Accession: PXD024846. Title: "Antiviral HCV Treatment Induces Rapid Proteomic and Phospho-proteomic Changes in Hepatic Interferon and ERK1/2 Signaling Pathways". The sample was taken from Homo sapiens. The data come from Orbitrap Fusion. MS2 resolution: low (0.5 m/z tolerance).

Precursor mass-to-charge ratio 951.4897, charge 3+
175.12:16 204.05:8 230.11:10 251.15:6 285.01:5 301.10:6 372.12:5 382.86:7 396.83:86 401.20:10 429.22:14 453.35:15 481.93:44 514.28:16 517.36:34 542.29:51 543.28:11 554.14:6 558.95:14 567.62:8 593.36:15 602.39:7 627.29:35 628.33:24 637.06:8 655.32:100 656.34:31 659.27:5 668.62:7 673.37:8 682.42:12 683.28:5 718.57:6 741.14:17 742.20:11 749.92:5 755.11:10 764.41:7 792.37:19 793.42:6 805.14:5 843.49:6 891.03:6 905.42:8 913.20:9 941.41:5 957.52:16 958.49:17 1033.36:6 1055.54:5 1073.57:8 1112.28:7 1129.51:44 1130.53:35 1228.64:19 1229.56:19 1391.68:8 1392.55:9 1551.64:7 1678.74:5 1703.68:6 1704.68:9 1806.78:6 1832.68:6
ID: (+229.16)-AAGIIHLGATS(+79.97)C(+57.02)YVGDNTDLIILR
Posterior probability: 55%
Lower-ranked matches: (+229.16)-AAGIIHLGAT(+79.97)SC(+57.02)YVGDNTDLIILR (confidence 40%)
Protein: Adenylosuccinate lyase (ADSL, P30566); Organism: Homo sapiens; Measured neutral mass: 2851.447 Da
Annotation under the best match:
y1: 175.12
b1: 301.10
b2: 372.12
b6(2+): 396.83
y3: 401.20
b3: 429.22
b7(2+): 453.35
b8(2+): 481.93
y4: 514.28
b9(2+): 517.36
b4: 542.29
b4 iso1: 543.28
b10-H2O(2+): 558.95
b11-H3PO4(2+): 602.39
y5: 627.29
b5: 655.32
b5 iso1: 656.34
b12-H3PO4(2+): 682.42
b6: 792.37
b6 iso1: 793.42
y7: 843.49
b15(2+): 891.03
b7: 905.42
y8: 957.52
y9-NH3: 1055.54
y10: 1129.51
y10 iso1: 1130.53
y11: 1228.64
y12: 1391.68
y13: 1551.64